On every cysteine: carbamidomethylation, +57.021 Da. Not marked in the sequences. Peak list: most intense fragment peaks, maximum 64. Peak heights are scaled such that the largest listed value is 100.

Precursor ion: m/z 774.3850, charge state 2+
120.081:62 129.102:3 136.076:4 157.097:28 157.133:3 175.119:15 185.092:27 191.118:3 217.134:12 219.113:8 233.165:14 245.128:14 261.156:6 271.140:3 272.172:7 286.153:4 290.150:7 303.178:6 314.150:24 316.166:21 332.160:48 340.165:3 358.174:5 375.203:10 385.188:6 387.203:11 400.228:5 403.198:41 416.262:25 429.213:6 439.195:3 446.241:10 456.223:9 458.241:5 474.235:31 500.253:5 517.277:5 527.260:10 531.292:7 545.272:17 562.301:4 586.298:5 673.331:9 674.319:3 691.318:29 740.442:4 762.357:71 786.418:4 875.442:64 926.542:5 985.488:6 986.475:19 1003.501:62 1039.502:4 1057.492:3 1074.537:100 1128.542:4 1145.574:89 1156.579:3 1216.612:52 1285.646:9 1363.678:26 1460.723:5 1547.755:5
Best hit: SPFAAAQLACDLQR, probability 0.99
Molecular formula: C66H106N20O21S; Calculated monoisotopic mass: 1546.7562 Da; Precursor mass error: -0.5 ppm; Matched intensity: 91%; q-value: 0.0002; Stretches of unproven order: none
Peak annotations: 120.081 [immonium F]; 157.097 [a2]; 175.119 [y1]; 185.092 [b2]; 191.118 [internal FA-CO]; 217.134 [internal PF-CO]; 219.113 [internal FA]; 245.128 [internal PF]; 271.140 [internal AAQ]; 286.153 [y2-NH3]; 290.150 [internal FAA]; 303.178 [y2]; 314.150 [b3-H2O]; 316.166 [internal PFA]; 332.160 [b3]; 375.203 [a4]; 385.188 [b4-H2O]; 387.203 [internal PFAA]; 403.198 [b4]; 416.262 [y3]; 446.241 [a5]; 456.223 [b5-H2O]; 458.241 [internal PFAAA]; 474.235 [b5]; 517.277 [a6]; 527.260 [b6-H2O]; 531.292 [y4]; 545.272 [b6]; 586.298 [internal PFAAAQ]; 673.331 [b7]; 691.318 [y5]; 762.357 [y6]; 786.418 [b8]; 875.442 [y7]; 985.488 [y8-H2O]; 986.475 [y8-NH3]; 1003.501 [y8]; 1074.537 [y9]; 1128.542 [y10-NH3]; 1145.574 [y10]; 1216.612 [y11]; 1363.678 [y12]; 1460.723 [y13]; 1547.755 [precursor]

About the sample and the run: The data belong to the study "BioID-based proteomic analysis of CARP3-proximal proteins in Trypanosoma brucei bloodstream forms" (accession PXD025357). Organism of origin: Trypanosoma brucei. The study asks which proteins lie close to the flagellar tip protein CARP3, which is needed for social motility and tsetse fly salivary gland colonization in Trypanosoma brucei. Recorded for this sample: material: cells; time: bloodstream form. The enzyme used for digestion was trypsin. MS instrument: Q Exactive. Fragment m/z values are singly charged equivalents where a charge could be assigned, and as recorded otherwise.